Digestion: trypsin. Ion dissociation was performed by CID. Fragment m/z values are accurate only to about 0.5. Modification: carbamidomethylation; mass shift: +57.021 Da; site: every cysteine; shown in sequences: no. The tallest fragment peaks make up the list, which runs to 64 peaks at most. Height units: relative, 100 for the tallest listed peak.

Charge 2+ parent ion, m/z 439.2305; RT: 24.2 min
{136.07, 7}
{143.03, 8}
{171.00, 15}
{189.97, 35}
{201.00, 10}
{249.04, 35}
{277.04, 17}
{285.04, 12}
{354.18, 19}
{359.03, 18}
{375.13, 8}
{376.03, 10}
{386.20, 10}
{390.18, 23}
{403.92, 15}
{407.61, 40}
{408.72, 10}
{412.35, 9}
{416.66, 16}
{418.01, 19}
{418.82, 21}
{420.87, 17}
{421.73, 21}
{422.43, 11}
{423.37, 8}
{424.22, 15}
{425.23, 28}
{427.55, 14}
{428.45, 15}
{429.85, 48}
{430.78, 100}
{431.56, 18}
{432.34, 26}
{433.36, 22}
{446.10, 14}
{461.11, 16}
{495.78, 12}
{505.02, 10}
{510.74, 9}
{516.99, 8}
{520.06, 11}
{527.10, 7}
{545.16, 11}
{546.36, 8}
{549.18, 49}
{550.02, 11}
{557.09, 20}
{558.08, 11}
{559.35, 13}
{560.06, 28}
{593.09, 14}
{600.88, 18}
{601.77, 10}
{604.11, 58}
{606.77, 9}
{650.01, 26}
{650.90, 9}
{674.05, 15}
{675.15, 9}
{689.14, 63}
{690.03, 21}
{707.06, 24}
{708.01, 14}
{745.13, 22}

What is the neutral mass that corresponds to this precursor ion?
Take the m/z, subtract 1.00728, multiply what remains by 2, and you get 876.446 Da.

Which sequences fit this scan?
GINFANKN 95%

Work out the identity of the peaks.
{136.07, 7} none
{143.03, 8} a2
{171.00, 15} b2
{189.97, 35} none
{201.00, 10} none
{249.04, 35} none
{277.04, 17} none
{285.04, 12} b3
{354.18, 19} y6²⁺
{359.03, 18} none
{375.13, 8} y3
{376.03, 10} none
{386.20, 10} none
{390.18, 23} none
{403.92, 15} none
{407.61, 40} none
{408.72, 10} none
{412.35, 9} none
{416.66, 16} none
{418.01, 19} none
{418.82, 21} none
{420.87, 17} none
{421.73, 21} none
{422.43, 11} none
{423.37, 8} none
{424.22, 15} none
{425.23, 28} none
{427.55, 14} none
{428.45, 15} none
{429.85, 48} p-H2O²⁺
{430.78, 100} none
{431.56, 18} none
{432.34, 26} none
{433.36, 22} none
{446.10, 14} y4
{461.11, 16} none
{495.78, 12} none
{505.02, 10} none
{510.74, 9} none
{516.99, 8} none
{520.06, 11} none
{527.10, 7} none
{545.16, 11} none
{546.36, 8} none
{549.18, 49} none
{550.02, 11} none
{557.09, 20} none
{558.08, 11} none
{559.35, 13} none
{560.06, 28} none
{593.09, 14} y5
{600.88, 18} none
{601.77, 10} none
{604.11, 58} none
{606.77, 9} none
{650.01, 26} none
{650.90, 9} none
{674.05, 15} none
{675.15, 9} none
{689.14, 63} none
{690.03, 21} none
{707.06, 24} y6
{708.01, 14} y6 isotope
{745.13, 22} b7